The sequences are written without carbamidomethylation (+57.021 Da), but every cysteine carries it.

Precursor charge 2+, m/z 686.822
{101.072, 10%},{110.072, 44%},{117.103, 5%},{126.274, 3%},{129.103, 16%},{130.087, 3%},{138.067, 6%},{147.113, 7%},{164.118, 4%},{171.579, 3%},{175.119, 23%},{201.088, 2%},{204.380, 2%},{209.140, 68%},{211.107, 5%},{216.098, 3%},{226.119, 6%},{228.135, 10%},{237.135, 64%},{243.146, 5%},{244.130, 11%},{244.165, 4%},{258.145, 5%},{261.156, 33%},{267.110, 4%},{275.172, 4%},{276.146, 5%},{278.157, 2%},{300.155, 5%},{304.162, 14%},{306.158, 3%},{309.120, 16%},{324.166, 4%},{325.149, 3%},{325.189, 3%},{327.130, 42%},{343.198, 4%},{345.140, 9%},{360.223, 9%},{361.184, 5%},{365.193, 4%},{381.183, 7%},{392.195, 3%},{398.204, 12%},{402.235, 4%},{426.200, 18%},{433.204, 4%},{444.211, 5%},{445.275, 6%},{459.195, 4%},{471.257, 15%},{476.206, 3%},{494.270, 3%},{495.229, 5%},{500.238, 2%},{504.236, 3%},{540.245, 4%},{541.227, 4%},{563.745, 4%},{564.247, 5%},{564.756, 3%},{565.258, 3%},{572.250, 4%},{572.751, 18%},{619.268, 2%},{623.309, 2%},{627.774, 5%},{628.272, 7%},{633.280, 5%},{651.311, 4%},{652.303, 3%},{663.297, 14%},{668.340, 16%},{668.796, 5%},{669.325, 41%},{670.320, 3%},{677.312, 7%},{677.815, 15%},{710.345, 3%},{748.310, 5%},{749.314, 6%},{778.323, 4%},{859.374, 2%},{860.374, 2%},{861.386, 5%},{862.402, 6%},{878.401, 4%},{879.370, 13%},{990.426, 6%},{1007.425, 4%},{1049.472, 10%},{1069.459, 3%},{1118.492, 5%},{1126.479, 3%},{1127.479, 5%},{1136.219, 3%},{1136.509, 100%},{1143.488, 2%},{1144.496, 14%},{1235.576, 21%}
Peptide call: HVSGITDTEEER, 99%
Matched intensity: 44%
From protein: Myomesin-1 (MYOM1, P52179)
Organism: Homo sapiens
Precursor neutral mass: 1371.629 Da
Assigned peaks: 110.072 Imm-H, 175.119 y1, 209.140 a2, 226.119 VSG-H2O internal, 237.135 b2, 244.130 VSG internal, 258.145 SGI internal, 304.162 y2, 306.158 b3-H2O, 324.166 b3, 433.204 y3, 494.270 b5, 663.297 y5, 677.815 precursor-H2O++, 710.345 b7, 778.323 y6, 879.370 y7, 1049.472 y9, 1118.492 y10-H2O, 1136.509 y10, 1235.576 y11

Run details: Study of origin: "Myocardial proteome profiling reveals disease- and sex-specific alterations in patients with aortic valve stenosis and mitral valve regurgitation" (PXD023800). Sample organism: Homo sapiens. Sample details: run type: pooled QC; method: Q Exactive HF-X, label-free data-dependent acquisition, unfractionated. Digestion: trypsin. Method used for fragmentation: HCD.